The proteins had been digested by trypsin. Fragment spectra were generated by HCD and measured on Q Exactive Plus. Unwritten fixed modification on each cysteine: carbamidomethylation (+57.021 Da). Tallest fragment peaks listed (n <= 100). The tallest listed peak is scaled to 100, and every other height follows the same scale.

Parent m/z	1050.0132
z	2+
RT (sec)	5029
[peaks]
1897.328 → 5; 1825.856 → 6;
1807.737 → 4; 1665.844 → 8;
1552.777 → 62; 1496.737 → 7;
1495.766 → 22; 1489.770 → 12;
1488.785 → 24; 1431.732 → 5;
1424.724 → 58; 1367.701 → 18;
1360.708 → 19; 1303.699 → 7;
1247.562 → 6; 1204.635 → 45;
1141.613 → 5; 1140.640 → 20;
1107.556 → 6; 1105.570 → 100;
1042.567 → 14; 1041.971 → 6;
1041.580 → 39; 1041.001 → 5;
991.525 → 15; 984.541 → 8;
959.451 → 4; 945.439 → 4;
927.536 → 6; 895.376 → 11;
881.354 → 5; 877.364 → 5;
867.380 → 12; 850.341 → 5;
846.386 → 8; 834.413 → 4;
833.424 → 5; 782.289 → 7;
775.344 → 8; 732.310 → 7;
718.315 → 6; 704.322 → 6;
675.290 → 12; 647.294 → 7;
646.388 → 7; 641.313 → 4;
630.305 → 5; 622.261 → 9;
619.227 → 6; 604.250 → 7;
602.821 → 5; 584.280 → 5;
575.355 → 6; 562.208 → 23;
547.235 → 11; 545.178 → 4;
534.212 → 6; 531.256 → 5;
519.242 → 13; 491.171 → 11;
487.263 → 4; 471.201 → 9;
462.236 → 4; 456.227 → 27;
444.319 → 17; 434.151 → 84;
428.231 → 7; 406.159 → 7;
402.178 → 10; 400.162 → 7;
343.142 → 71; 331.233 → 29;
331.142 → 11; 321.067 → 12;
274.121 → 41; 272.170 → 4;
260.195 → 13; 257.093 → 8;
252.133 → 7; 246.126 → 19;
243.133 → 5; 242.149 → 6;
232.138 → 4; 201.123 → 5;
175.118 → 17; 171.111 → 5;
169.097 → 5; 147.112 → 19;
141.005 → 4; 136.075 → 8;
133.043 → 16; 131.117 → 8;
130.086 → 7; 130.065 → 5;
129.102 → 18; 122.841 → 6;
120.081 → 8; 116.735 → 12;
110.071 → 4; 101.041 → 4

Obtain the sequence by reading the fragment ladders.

The neutral mass is 2098.012 Da for the 2+ precursor at m/z 1050.0132.

For the y series, read from the C-terminus and start from water plus a proton (19.018):
y1 147.112: +128.094 = K
y2 260.195: +113.083 = L/I
y3 331.233: +71.038 = A
y4 444.319: +113.086 = L/I
y5 575.355: +131.036 = M
y6 646.388: +71.033 = A
y(n) 991.525: +345.137 = residues left unassigned
y(n) 1105.570: +114.045 = a gap consistent with N, or G + G
y(n) 1204.635: +99.065 = V
y(n) 1367.701: +163.066 = Y
y(n) 1424.724: +57.023 = G
y(n) 1495.766: +71.042 = A
y(n) 1552.777: +57.011 = G
y(n) 1665.844: +113.067 = L/I
From the final y ion to the full peptide (MH+): 433.18 = residues left unassigned

From a start of one proton (1.007), the b ions read from the N-terminal end:
b2 274.121: +273.114 = a gap that may be C(+57.02) + L/I, or S + W (this step gives no order)
b3 434.151: +160.030 = C(+57.02)
b4 547.235: +113.084 = L/I
b5 604.250: +57.015 = G
b6 675.290: +71.040 = A
b7 732.310: +57.020 = G
b8 895.376: +163.066 = Y

These steps get as far as {273.114}CLGAGYV{114.045}{345.137}AMLALK, leaving the gaps open. Read L as L or I.

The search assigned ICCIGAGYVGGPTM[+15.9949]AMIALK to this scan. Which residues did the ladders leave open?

Gap 273.114 -> IC[+57.0215] (273.115)
Gap 114.045 -> GG (114.043)
Gap 345.137 -> PTM[+15.9949] (345.136)
Whole peptide: calculated 2098.008 Da, measured 2098.012.

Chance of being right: 99%
Fragment ions: y1-H2O (129.102) | y1-NH3 (130.086) | Imm-C(cam) (133.043) | Imm-Y (136.075) | y1 (147.112) | internal IG (171.111) | internal IGA (242.149) | a2 (246.126) | y2 (260.195) | b2 (274.121) | internal CC (321.067) | internal CIG (331.142) | y3 (331.233) | internal CIGA (402.178) | a3 (406.159) | b3 (434.151) | y4 (444.319) | internal CCIG (491.171) | a4 (519.242) | b4 (547.235) | y5 (575.355) | y12++ (602.821) | b5 (604.250) | y6 (646.388) | a6 (647.294) | b6 (675.290) | a7 (704.322) | b7 (732.310) | y17++ (833.424) | a8 (867.380) | b8-H2O (877.364) | b8 (895.376) | y9 (991.525) | prec-H2O++ (1041.001) | y11 (1105.570) | y12-CH4SO (1140.640) | y12 (1204.635) | y13-CH4SO (1303.699) | y13 (1367.701) | y14 (1424.724) | y16-CH4SO (1488.785) | y15 (1495.766) | y16 (1552.777) | y17 (1665.844)